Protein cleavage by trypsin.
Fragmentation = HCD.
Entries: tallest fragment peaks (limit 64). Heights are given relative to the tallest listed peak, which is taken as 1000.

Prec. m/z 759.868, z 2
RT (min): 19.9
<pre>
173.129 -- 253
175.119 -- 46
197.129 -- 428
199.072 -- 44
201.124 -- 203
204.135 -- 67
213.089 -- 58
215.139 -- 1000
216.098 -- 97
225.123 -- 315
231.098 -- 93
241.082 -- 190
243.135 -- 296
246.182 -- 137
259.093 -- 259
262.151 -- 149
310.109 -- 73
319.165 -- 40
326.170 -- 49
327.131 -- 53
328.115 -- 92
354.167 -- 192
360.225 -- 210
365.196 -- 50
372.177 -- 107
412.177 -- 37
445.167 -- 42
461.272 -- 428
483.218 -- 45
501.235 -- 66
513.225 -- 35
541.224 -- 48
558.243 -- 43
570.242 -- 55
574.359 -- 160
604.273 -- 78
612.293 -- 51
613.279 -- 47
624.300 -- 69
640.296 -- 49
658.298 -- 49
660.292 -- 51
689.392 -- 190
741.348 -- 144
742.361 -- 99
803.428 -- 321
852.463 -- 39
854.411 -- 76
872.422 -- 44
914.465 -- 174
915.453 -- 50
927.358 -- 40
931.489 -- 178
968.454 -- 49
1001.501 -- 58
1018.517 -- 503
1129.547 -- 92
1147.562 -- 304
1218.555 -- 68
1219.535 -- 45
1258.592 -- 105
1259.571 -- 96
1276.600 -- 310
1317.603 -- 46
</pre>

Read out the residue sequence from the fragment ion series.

Precursor neutral mass is 1517.721 Da (m/z 759.868, charge state 2+).

Beginning at water plus a proton (19.018), read the y ions from the C-terminus:
y2 246.182: +227.164 = a gap (could be K + V, in either order)
y3 360.225: +114.043 = N
y4 461.272: +101.047 = T
y5 574.359: +113.087 = L/I
y6 689.392: +115.033 = D
y7 803.428: +114.036 = N
y8 931.489: +128.061 = Q
y9 1018.517: +87.028 = S
y10 1147.562: +129.045 = E
y11 1276.600: +129.038 = E
From the last y ion to the intact peptide (MH+): 242.13 = a gap (could be E + L/I, or K + N, in either order)

Here is the b series, read from the N-terminus and starting from a proton (1.007):
b2 243.135: +242.128 = a gap (could be E + L/I, or K + N, in either order)
b3 372.177: +129.042 = E

Combined: [gap 242.128]EESQNDLTN[gap 227.164]. These steps give only the mass of each gap. Leu and Ile weigh the same, so both are written L.

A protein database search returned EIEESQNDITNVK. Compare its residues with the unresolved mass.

EI accounts for the 242.128 gap (calc. 242.127).
VK accounts for the 227.164 gap (calc. 227.163).
Calculated mass 1517.721 Da; observed 1517.721 Da.

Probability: 0.99
Fragment ions: 246.182 (y2), 360.225 (y3), 461.272 (y4), 574.359 (y5), 689.392 (y6), 803.428 (y7), 931.489 (y8), 1018.517 (y9), 1147.562 (y10), 1276.600 (y11), 243.135 (b2), 372.177 (b3), 914.465 (y8-NH3), 1001.501 (y9-NH3), 1129.547 (y10-H2O), 1258.592 (y11-H2O), 1259.571 (y11-NH3), 225.123 (b2-H2O), 354.167 (b3-H2O), 570.242 (b5-H2O), 215.139 (a2), 216.098 (internal SQ), 231.098 (internal EE-CO), 241.082 (internal EE-H2O), 259.093 (internal EE), 445.167 (internal SQND)